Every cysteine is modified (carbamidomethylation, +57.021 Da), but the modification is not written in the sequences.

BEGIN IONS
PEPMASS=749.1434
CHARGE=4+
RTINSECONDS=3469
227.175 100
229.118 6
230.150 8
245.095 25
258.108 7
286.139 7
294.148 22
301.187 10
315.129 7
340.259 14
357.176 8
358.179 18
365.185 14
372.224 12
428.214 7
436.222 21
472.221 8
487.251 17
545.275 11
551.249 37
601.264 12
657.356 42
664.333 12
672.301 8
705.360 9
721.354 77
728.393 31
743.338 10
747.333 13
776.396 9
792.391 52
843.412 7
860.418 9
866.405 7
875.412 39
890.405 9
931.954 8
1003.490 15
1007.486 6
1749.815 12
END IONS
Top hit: ILIPMINEAAFIKM(+15.99)EGVSDIAGIDAAM(+15.99)K (possible); or ILIPM(+15.99)INEAAFIKMEGVSDIAGIDAAM(+15.99)K (possible)
The peaks do not settle the modification site.
Marked peaks (first sequence): 227.175 -> b2, 721.354 -> y7, 792.391 -> y8, 657.356 -> y7-CH4SO, 551.249 -> y5, 728.393 -> y8-CH4SO, 294.148 -> y2, 436.222 -> y4, 487.251 -> y5-CH4SO, 365.185 -> y3, 340.259 -> b3, 664.333 -> y6, 372.224 -> y4-CH4SO, 301.187 -> y3-CH4SO, 230.150 -> y2-CH4SO, 357.176 -> int INE, 315.129 -> int NEA, 286.139 -> int EGV, 258.108 -> int DAA, 428.214 -> int INEA, 229.118 -> int DI

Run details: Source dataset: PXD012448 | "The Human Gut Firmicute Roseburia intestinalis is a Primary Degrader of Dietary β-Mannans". Taxon: Roseburia intestinalis L1-82. The study asks how the gut Firmicute Roseburia intestinalis degrades dietary β-mannans. Cultures grown on YCFA with glucose or acetylated galactoglucomannan (AcGGM) as sole carbon source were compared by label-free proteomics of gel-fractionated proteins. The digest was prepared with trypsin. Instrument = Q Exactive; fragmentation = HCD.